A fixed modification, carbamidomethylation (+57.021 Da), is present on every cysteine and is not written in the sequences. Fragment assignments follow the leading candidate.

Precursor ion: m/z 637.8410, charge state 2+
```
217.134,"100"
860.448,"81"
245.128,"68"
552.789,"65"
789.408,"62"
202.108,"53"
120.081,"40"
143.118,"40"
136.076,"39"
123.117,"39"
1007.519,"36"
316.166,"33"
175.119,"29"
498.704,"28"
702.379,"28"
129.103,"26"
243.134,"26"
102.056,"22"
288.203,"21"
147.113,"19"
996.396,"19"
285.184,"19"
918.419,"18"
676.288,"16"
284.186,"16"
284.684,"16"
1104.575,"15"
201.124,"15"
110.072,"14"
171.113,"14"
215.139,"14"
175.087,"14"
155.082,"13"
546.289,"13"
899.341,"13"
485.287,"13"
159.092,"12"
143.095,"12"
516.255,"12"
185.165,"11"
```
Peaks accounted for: E immonium = 102.056, F immonium = 120.081, a2 = 143.118, b2 = 171.113, y1 = 175.119, y2 = 288.203, int PFA = 316.166, y4 = 546.289, y10++ = 552.789, y6 = 702.379, y7 = 789.408, y8 = 860.448, y9 = 1007.519, y10 = 1104.575
Proposed peptide: GLPFASGVEEIR (0.99)
Modified residues: none
Elemental formula: C57H91N15O18
Theoretical neutral mass: 1273.6667 Da
Precursor error: +0.6 ppm
Matched intensity: 44%
Backbone bonds with an ion: 8 of 11
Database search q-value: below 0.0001
Neutral mass: 1273.667 Da
Residues the ladder does not order: G1-L2, G7-V8

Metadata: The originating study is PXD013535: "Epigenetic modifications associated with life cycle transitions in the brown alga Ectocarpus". Material from Ectocarpus siliculosus was analysed. Sample details: strain: Ec32; material: histones from isolated nuclei; extract: acid-extracted histones, SDS-PAGE gel band, protease digest. Proteins were digested with trypsin. Fragment spectra were generated by HCD and measured on Q Exactive HF-X.